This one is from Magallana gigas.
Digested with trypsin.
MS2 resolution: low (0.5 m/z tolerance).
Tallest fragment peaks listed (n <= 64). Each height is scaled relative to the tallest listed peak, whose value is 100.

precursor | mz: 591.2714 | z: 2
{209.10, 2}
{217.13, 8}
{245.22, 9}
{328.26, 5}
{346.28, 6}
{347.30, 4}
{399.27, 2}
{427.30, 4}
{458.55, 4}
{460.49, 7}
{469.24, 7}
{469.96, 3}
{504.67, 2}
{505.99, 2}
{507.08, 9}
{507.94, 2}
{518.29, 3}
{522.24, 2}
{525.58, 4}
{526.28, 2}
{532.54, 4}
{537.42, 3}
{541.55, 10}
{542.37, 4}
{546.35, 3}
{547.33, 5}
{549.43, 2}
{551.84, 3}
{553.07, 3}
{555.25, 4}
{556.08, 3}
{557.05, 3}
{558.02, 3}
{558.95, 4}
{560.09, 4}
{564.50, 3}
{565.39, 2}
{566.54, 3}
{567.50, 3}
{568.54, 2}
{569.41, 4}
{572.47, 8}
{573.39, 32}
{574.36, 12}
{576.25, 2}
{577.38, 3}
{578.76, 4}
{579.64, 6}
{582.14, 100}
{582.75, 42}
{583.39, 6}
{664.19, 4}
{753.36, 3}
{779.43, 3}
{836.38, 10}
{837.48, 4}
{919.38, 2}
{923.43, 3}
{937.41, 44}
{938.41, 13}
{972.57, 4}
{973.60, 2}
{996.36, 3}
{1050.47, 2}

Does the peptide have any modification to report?
No, nothing to report.

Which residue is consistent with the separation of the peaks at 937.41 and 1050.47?
Taking the difference yields 113.06, in agreement with leucine or isoleucine (L/I), residue mass 113.08.

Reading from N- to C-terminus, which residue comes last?
Lysine [K].

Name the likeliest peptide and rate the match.
MLTGDSEETAK
Reliability: firm
Alternatives: none close

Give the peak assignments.
a(2) at 217.13, b(2) at 245.22, b(3)-18 at 328.26, b(3) at 346.28, b(5) at 518.29, p-18(2+) at 582.14, y(7) at 779.43, y(8) at 836.38, y(8) M+1 at 837.48, y(9)-18 at 919.38, y(9) at 937.41, y(9) M+1 at 938.41, y(10) at 1050.47

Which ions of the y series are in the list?
y7, y8, y9 and y10.